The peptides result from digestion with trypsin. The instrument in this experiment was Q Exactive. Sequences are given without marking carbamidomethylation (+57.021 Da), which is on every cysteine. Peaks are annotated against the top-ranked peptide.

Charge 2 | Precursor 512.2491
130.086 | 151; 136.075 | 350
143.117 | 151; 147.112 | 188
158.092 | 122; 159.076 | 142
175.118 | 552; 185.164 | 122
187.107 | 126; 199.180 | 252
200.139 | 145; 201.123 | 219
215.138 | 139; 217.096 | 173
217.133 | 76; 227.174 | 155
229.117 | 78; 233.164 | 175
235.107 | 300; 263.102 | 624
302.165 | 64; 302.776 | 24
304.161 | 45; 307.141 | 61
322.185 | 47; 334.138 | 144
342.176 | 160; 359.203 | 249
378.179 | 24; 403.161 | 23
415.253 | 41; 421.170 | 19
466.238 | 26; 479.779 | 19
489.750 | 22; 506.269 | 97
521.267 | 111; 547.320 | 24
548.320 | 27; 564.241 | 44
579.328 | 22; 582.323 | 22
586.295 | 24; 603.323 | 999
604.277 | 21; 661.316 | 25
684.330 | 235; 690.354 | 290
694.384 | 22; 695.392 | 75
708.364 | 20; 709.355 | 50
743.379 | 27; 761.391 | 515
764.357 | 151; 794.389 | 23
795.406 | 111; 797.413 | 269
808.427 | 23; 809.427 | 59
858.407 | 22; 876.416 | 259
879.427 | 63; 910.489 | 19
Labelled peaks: y5 603.323, b2 263.102, y1 175.118, y7 761.391, a2 235.107, y6 690.354, y8 876.416, y3 359.203, y3-NH3 342.176, b3 334.138, internal AS 159.076, y1-NH3 158.092, y4 506.269, y5++ 302.165, y7-H2O 743.379, y5-NH3 586.295, b4-H2O 403.161, y8-H2O 858.407, b4 421.170
Match: FDASPFPSR 0.99
Mods: none; Molecular formula: C47H66N12O14; Precursor error: +1.5 ppm; Matched intensity: 52%; Bond coverage: 7 of 8; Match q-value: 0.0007; Precursor neutral mass: 1022.484 Da